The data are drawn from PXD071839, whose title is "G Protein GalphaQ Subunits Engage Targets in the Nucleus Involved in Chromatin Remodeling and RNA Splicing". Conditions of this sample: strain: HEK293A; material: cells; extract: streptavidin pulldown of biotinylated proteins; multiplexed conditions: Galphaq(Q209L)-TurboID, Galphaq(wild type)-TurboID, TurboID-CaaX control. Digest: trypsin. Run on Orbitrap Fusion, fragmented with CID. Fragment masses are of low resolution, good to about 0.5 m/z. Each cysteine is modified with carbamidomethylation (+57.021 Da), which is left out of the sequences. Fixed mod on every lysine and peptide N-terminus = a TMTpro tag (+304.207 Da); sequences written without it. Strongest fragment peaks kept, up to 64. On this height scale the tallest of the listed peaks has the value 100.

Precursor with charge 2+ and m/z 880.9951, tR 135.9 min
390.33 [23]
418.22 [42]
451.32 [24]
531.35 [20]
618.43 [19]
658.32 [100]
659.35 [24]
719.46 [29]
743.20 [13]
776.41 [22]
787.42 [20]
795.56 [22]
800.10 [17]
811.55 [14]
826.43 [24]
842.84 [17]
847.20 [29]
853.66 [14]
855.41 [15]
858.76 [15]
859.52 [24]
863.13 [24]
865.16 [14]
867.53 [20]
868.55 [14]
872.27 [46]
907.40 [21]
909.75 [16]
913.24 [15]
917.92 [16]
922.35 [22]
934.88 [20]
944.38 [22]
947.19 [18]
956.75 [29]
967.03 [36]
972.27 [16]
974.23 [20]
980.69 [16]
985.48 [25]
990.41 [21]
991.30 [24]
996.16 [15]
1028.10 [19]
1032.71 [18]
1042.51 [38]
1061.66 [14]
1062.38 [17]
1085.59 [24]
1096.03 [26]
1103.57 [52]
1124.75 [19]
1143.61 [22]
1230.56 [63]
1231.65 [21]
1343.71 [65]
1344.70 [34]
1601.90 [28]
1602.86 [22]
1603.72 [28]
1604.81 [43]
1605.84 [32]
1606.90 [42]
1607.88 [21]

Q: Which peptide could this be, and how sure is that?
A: LLSTGPTEPWSIR (firm)

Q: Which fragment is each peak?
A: 390.33 a1; 418.22 b1; 531.35 b2; 618.43 b3; 658.32 y5; 659.35 y5 isotope; 719.46 b4; 776.41 b5; 787.42 y6; 855.41 b6-H2O; 872.27 precursor-H2O++; 985.48 y8; 1042.51 y9; 1085.59 b8-H2O; 1103.57 b8; 1143.61 y10; 1230.56 y11; 1231.65 y11 isotope; 1343.71 y12; 1344.70 y12 isotope

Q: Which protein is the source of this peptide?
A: Bromodomain-containing protein 8 (BRD8, Q9H0E9), residues 10 to 22.

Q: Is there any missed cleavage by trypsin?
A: None were missed.

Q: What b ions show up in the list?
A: b1, b2, b3, b4, b5 and b8.